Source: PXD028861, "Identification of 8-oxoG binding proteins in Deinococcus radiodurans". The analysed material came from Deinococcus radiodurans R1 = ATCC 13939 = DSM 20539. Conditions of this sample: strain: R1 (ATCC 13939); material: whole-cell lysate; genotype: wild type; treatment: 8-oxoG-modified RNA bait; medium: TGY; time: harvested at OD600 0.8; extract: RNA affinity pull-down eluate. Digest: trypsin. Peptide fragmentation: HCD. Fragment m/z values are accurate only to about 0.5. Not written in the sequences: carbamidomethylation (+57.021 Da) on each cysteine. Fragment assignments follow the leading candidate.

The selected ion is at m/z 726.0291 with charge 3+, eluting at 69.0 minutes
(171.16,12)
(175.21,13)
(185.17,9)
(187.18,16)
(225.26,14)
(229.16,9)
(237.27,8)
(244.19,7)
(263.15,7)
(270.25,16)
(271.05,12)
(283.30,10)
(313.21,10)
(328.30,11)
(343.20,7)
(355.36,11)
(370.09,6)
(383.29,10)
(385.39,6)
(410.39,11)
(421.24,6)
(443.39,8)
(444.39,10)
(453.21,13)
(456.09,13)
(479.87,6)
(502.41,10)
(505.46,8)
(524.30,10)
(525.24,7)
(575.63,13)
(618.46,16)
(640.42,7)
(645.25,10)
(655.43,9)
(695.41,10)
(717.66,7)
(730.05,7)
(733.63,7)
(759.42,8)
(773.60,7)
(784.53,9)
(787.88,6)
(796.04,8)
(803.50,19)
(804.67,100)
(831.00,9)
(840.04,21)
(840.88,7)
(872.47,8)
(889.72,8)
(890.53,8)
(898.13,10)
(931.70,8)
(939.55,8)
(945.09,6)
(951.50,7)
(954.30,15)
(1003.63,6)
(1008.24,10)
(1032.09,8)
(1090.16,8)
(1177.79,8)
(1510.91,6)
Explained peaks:
175.21: y1
244.19: y4 2+
618.46: y5
803.50: y7
931.70: y8
1510.91: y13
804.67: y14 2+
840.04: y15 2+
954.30: y17 2+
1003.63: y18 2+
1032.09: y19 2+
171.16: b2
270.25: b3
383.29: b4
229.16: y2-NH3
831.00: y15-H2O 2+
945.09: y17-H2O 2+
355.36: a4
Putative peptide: LGVIDAPGDDYEKGQMQLAR, firm, 99%
Monoisotopic mass: 2175.0630 Da
Intensity explained: 42%
From protein: DNA-directed RNA polymerase subunit beta (rpoB, Q9RVV9)
Protein positions: 989-1008